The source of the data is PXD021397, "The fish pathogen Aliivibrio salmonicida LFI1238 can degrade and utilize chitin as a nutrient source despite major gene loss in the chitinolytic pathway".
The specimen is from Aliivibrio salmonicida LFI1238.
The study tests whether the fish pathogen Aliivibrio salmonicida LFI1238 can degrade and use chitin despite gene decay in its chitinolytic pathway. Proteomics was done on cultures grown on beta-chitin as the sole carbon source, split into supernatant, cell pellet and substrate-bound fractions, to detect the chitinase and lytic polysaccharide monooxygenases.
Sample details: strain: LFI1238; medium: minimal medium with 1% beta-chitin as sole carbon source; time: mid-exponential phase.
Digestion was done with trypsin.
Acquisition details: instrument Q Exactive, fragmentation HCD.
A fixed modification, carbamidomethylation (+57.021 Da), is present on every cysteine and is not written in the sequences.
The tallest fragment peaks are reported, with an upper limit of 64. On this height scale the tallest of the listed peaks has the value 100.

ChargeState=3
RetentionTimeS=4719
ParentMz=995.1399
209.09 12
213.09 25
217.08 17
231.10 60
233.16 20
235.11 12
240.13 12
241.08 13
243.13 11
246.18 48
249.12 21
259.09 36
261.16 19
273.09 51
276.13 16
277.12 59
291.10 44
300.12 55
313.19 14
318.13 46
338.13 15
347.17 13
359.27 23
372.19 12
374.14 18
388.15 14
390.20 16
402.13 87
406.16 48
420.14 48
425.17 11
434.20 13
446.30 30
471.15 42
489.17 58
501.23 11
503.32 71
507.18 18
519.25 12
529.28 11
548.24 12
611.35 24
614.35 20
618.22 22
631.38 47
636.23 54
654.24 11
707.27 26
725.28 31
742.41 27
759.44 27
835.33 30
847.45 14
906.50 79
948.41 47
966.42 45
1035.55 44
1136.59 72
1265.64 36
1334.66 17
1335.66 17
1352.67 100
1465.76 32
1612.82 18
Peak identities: y2 (246.18), y3 (359.27), y4 (446.30), y5 (503.32), y6 (631.38), y7 (759.44), y8 (906.50), y9 (1035.55), y10 (1136.59), y11 (1265.64), y12 (1352.67), y13 (1465.76), y14 (1612.82), b2 (291.10), b3 (420.14), b4 (507.18), b5 (654.24), b6 (725.28), b8 (966.42), y6-NH3 (614.35), y7-NH3 (742.41), y12-H2O (1334.66), b2-H2O (273.09), b3-H2O (402.13), b4-H2O (489.17), b5-H2O (636.23), b6-H2O (707.27), b7-H2O (835.33), b8-H2O (948.41), TE-H2O internal (213.09), ES internal (217.08), TE internal (231.10), LF-CO internal (233.16), SF internal (235.11), EE-H2O internal (241.08), FE-CO internal (249.12), EE internal (259.09), LF internal (261.16), FQ internal (276.13), FE internal (277.12), TES-H2O internal (300.12), AQL internal (313.19), TES internal (318.13), FAQ internal (347.17), LFE-H2O internal (372.19), FEE-H2O internal (388.15), LFE internal (390.20), FEE internal (406.16), SFAQ internal (434.20), LFEE internal (519.25), y12-H2O M+1 (1335.66)
Best match: (ac)-M(ox)TESFAQLFEEFLSETEFQQGSIVK
ID confidence: 99%
Competing matches: none close
Modified residues: acetylation on the N-terminus and oxidation on M1
Elemental formula: C134H199N29O46S
Theoretical neutral mass: 2982.3845 Da
Error: +4.5 ppm
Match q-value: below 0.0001
Protein: 30S ribosomal protein S1 (rpsA, B6EIY0)
Taxon: Aliivibrio salmonicida
Residues the ladder does not order: M1-T2, Q7-L8, F9-E11, V24-K25